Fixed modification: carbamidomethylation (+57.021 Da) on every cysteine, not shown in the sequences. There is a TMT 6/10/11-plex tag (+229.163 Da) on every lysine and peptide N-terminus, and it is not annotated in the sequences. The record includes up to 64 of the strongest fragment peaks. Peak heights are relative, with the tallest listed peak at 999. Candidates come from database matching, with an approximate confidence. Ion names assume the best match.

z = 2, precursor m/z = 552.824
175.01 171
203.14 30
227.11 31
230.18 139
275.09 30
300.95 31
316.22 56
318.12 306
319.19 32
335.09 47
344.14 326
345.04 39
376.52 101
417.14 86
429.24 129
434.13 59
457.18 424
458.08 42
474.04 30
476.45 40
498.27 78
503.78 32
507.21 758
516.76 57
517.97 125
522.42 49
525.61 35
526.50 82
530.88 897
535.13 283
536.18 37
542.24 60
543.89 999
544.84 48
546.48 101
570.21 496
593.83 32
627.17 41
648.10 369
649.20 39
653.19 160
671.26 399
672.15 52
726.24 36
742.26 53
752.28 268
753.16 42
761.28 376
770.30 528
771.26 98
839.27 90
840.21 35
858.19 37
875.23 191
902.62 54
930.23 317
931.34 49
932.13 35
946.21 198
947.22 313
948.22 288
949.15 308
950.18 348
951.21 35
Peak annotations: y1 +R at 175.01; y2 +C at 335.09; y3 +V at 434.13; y4 +T at 535.13; y5 +I at 648.10; y6 +L at 761.28; b1 +N at 344.14; b2 +L at 457.18; b3 +I at 570.21; b4 +T at 671.26; b5 +V at 770.30; b6 +C at 930.23; y3-NH3 at 417.14; b4-H2O at 653.19; b5-H2O at 752.28; a2 at 429.24; a3 at 542.24; p-H2O++ at 543.89; b2 M+1 at 458.08; y4 M+1 at 536.18; y5 M+1 at 649.20; b4 M+1 at 672.15; b5-H2O M+1 at 753.16; b5 M+1 at 771.26; b6 M+1 at 931.34
Leading candidate: NLITVCR (confidence 0.99)
Modified residues: only the fixed ones | Formula: C44[13C]4H86N13[15N]O13S | Precursor neutral mass: 1103.633 Da | Order not shown by the fragments: none

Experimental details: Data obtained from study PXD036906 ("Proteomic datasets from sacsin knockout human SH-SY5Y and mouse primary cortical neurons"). Organism of origin: Mus musculus. The enzyme used for digestion was trypsin. Which fragmentation method? CID. Fragments were measured at unit resolution, so match them within 0.5 m/z.